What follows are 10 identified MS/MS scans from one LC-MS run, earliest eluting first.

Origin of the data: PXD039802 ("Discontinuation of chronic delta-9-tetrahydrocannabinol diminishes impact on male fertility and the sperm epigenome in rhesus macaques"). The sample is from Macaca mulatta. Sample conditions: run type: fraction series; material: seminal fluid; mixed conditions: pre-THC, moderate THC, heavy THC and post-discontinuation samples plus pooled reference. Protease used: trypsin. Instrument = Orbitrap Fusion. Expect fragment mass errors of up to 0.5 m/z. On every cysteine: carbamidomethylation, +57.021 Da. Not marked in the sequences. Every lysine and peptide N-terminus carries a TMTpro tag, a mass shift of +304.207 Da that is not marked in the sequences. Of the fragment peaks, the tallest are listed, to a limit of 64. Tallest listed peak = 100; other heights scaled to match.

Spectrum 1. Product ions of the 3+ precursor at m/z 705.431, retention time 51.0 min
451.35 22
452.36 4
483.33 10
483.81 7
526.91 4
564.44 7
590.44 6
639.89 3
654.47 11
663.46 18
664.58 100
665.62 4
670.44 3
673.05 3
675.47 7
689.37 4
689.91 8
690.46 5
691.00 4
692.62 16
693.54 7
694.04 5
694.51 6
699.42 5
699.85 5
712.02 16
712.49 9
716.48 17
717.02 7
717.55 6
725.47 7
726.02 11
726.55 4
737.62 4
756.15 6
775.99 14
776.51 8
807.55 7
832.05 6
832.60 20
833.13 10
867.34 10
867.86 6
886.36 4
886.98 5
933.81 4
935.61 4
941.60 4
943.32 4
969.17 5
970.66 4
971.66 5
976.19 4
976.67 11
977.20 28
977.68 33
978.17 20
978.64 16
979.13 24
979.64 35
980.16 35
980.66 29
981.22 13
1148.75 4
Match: KLGGSQQDQIK
Match confidence: firm
Monoisotopic mass: 2113.2677 Da
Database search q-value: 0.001
What each peak is:
451.35 y1
564.44 y2
692.62 y3
807.55 y4
935.61 y5
689.37 y10++
737.62 b1
590.44 b6++
654.47 b7++
712.02 b8++
775.99 b9++
675.47 y3-NH3
832.60 b10++ or b2-H2O
452.36 y1 iso1
693.54 y3 iso1

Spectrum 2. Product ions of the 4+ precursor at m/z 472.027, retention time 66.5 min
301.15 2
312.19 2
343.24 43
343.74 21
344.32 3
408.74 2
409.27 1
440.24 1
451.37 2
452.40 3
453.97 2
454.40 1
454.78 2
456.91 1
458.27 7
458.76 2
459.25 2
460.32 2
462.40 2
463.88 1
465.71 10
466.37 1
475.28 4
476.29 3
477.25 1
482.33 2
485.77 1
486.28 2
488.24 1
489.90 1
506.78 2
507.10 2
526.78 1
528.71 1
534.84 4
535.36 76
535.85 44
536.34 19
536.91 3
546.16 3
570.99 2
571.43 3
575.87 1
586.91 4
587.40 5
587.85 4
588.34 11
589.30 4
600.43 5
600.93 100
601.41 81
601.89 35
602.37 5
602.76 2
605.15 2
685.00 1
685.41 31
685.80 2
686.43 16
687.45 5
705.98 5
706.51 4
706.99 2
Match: RVIIEPGMPLYHR
Match confidence: firm
Monoisotopic mass: 1884.0728 Da
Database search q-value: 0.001
What each peak is:
475.28 y3
588.34 y4
685.41 y5
343.24 y5++
408.74 y6++
535.36 b7++
600.93 b8++
705.98 b10++
589.30 y4 iso1

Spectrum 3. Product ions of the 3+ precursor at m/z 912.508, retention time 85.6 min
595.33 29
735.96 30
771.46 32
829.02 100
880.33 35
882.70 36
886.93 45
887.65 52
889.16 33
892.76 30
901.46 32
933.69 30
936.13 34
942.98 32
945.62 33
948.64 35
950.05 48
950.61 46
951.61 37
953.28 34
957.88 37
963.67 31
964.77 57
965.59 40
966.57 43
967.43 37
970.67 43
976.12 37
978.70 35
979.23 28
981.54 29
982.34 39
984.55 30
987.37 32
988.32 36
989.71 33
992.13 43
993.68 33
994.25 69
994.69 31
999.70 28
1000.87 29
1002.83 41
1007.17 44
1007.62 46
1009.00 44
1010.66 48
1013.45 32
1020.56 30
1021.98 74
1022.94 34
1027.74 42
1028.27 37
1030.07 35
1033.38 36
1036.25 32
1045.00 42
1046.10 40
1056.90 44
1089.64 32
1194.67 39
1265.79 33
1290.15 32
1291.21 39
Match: GYVVGQALQLHADIENQSGK
Match confidence: firm
Monoisotopic mass: 2734.4899 Da
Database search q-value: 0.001
What each peak is:
595.33 y3
966.57 y6
1194.67 y8
1265.79 y9
978.70 y15++
1056.90 y17++
735.96 b11++
771.46 b12++
829.02 b13++
950.05 b15++
1007.17 y16++ or b16++

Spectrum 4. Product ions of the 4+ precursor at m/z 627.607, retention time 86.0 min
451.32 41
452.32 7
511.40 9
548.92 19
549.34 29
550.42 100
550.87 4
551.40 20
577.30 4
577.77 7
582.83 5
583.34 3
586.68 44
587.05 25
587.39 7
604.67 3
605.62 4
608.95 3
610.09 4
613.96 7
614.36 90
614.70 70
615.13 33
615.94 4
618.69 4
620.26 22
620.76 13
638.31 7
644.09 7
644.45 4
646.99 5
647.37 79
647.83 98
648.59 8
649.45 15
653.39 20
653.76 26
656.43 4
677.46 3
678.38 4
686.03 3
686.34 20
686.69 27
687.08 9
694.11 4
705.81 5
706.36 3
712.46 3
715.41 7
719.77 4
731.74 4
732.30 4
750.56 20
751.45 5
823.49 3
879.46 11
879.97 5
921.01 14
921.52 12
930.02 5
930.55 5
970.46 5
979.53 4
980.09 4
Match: GHFQNTEFHELITVVK
Match confidence: good
Monoisotopic mass: 2506.3829 Da
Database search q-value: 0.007
What each peak is:
451.32 y1
550.42 y2
649.45 y3
750.56 y4
511.40 b10+++
549.34 b11+++
879.46 b12++
586.68 b12+++
921.01 b13-H2O++
686.69 b15+++ or y9-H2O++
452.32 y1 iso1
751.45 y4 iso1

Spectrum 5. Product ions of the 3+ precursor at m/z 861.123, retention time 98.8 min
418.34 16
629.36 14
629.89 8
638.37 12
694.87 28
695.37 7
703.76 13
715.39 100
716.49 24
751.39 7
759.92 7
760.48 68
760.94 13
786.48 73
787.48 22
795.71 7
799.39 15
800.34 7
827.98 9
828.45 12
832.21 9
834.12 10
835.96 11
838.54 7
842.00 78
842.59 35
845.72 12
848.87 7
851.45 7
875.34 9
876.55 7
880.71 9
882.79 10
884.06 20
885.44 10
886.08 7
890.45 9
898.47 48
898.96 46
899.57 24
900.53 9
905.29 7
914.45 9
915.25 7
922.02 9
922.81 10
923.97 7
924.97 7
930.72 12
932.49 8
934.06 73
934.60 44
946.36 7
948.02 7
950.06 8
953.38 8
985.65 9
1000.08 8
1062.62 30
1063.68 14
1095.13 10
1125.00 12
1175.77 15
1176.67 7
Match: LPQGCGEQTMIYLAPTLAASR
Match confidence: good
Monoisotopic mass: 2580.3365 Da
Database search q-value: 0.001
What each peak is:
715.39 y7
786.48 y8
899.57 y9
1062.62 y10
1175.77 y11
418.34 b1
760.48 b11++
842.00 b12++
898.47 b13++
934.06 b14++
1125.00 b18++
932.49 y17-H2O++
694.87 b10-H2O++
751.39 b11-H2O++
924.97 b14-H2O++
716.49 y7 iso1
787.48 y8 iso1
1063.68 y10 iso1
1176.67 y11 iso1

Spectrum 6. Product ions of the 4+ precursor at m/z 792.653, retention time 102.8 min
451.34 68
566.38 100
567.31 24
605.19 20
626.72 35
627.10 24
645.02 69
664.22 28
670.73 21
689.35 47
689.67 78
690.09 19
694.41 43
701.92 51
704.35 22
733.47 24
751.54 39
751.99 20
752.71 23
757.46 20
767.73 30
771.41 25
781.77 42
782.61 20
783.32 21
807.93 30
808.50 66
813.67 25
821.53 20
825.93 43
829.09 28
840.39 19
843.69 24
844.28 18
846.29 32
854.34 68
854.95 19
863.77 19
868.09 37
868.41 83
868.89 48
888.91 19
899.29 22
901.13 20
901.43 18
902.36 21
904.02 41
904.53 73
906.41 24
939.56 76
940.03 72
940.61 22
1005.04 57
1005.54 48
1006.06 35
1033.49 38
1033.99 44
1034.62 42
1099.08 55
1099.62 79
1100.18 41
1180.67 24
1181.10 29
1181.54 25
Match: VTYLVHNFEEGGGVAMGMYNQDK
Match confidence: firm
Monoisotopic mass: 3166.5713 Da
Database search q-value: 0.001
What each peak is:
451.34 y1
566.38 y2
694.41 y3
808.50 y4
704.35 b9++
825.93 b12++
854.34 b13++
904.02 b14++
939.56 b15++
1005.04 b16++
1033.99 b17++
1099.08 b18++
1180.67 b19++
567.31 y2 iso1

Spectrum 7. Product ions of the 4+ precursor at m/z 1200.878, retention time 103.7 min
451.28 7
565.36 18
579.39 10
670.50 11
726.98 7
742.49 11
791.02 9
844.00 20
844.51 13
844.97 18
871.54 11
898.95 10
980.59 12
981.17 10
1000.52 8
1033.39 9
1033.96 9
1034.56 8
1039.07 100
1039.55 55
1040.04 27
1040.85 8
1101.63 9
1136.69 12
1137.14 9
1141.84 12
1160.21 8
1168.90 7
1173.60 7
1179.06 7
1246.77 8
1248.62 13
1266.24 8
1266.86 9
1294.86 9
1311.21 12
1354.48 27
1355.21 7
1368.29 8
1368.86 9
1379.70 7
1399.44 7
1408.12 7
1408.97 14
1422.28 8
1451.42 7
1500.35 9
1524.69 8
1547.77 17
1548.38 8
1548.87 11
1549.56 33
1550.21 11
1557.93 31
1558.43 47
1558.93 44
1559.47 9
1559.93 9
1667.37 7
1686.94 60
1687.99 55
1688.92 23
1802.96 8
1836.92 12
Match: TYQKPIIQSEYGAETIVGFHQDPPLMFTEEYQK
Match confidence: good
Monoisotopic mass: 4799.4978 Da
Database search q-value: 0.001
What each peak is:
451.28 y1
579.39 y2
742.49 y3
871.54 y4
1000.52 y5
1101.63 y6
1248.62 y7
1379.70 y8
1686.94 y11
844.00 y11++
1033.96 y14++
1368.86 y30+++
565.36 b4++
670.50 b6++
726.98 b7++
898.95 b10++
980.59 b11++
1500.35 b21++
1557.93 b22++
1039.07 b22+++
1408.12 b31+++
791.02 b8++ or y17+++
1687.99 y11 iso1

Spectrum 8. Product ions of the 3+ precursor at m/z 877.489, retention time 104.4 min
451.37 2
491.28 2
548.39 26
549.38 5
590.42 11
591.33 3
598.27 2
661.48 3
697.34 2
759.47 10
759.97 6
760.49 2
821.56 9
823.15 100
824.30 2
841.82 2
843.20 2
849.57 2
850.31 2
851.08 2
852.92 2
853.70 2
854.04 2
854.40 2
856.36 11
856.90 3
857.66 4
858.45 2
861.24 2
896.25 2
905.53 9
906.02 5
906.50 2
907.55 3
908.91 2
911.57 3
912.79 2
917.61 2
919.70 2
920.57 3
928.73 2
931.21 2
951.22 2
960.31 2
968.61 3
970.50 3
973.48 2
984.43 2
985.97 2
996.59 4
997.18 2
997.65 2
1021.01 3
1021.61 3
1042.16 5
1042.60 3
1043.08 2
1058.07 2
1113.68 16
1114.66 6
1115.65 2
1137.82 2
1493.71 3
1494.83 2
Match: WVPETPVPGSDLQVCLPK
Match confidence: firm
Monoisotopic mass: 2629.4435 Da
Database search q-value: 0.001
What each peak is:
451.37 y1
548.39 y2
661.48 y3
821.56 y4
920.57 y5
759.47 y11++
857.66 y13++
1021.01 y16++
590.42 b2
917.61 b5
1113.68 b7
856.36 b13++
905.53 b14++
1042.16 b16++
996.59 b6-H2O
549.38 y2 iso1
591.33 b2 iso1
1114.66 b7 iso1

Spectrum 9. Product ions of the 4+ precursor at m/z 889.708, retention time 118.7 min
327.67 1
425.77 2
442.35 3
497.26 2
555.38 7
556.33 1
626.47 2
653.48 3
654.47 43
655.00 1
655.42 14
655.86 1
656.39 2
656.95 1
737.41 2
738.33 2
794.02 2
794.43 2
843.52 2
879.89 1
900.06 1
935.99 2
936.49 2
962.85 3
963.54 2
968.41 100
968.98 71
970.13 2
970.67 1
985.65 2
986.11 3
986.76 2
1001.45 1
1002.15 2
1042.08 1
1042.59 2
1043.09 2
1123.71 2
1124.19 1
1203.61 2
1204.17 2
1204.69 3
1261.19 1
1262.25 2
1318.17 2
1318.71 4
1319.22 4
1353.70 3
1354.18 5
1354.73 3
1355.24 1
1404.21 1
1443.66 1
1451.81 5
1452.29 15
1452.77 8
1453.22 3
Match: HLVPVANDCYIVLLDQDTNLMHSIWER
Match confidence: good
Monoisotopic mass: 3554.7975 Da
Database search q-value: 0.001
What each peak is:
1318.17 y21++
1353.70 y22++
1451.81 y24++
968.41 y24+++
442.35 b1
555.38 b2
654.47 b3
794.02 b11++
556.33 b2 iso1

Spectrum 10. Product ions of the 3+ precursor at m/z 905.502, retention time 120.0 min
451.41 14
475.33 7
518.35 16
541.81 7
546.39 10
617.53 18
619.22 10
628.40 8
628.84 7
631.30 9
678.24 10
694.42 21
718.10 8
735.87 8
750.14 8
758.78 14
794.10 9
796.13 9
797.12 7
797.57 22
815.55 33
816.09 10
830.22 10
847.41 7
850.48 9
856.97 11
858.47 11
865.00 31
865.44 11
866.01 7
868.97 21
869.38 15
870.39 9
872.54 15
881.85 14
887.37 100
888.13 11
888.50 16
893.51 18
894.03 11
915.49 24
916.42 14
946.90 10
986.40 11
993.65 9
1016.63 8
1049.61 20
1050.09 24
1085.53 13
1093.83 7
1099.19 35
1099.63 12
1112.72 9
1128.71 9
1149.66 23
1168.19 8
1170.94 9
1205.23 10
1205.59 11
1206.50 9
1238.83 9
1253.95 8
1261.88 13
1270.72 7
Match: AAVPAWEAVGMEIVAGQLVTEIR
Match confidence: good
Monoisotopic mass: 2713.4798 Da
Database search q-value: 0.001
What each peak is:
617.53 y5
858.47 y7
915.49 y8
986.40 y9
1085.53 y10
546.39 b3
628.84 b10++
694.42 b11++
815.55 b13++
865.00 b14++
1049.61 b18++
1099.19 b19++
1149.66 b20++
1270.72 b22++
1205.23 b21-H2O++
1261.88 b22-H2O++
518.35 y4 or a3
758.78 b12++ or y14++
916.42 y8 iso1